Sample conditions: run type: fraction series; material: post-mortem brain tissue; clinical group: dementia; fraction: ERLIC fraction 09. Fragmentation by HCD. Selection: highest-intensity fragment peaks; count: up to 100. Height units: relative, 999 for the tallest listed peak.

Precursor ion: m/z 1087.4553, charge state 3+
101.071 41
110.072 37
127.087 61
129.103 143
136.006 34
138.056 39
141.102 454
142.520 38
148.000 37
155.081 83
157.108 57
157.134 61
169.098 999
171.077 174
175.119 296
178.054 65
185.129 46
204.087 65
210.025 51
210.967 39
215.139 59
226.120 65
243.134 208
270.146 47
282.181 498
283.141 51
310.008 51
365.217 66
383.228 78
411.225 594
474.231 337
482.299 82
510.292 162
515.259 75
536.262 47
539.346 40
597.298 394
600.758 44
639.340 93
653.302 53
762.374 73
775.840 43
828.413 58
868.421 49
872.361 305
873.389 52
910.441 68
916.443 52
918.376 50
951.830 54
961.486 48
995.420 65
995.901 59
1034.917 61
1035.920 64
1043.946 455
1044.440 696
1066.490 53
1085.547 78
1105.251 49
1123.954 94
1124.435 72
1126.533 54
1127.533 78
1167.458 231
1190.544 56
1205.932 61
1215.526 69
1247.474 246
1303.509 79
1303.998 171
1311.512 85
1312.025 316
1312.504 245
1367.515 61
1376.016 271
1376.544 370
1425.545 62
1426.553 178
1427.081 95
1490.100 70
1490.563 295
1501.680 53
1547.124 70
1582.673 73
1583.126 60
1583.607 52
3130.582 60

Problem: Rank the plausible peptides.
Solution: PALEVEQC[+57.0215]SC[+57.0215]PPGYRGPSC[+57.0215]QDC[+57.0215]DTGYTR (firm, 99%)

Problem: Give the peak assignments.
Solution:
101.07: imm Q
127.09: internal PG-CO
141.10: a2
155.08: internal PG
157.11: y1-H2O
157.13: internal AL-CO
169.10: b2
175.12: y1
185.13: internal AL
215.14: internal LE-CO
243.13: internal LE
282.18: b3
383.23: a4
411.23: b4
482.30: a5
510.29: b5
597.30: y5
639.34: b6
872.36: y7
918.38: y15++
995.42: y17++
1034.92: y18-H2O++
1043.95: y18++
1044.44: y18++ isotope
1123.95: y19++
1167.46: y20++
1247.47: y21++
1311.51: y22++
1367.52: y23-NH3++
1376.02: y23++
1425.55: y24++
1490.10: y25++

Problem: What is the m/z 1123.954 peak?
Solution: It is y19++ at m/z 1123.954: the last 19 residues (CPPGYRGPSCQDCDTGYTR), charge 2+.

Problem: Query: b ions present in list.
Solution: b2, b3, b4, b5 and b6.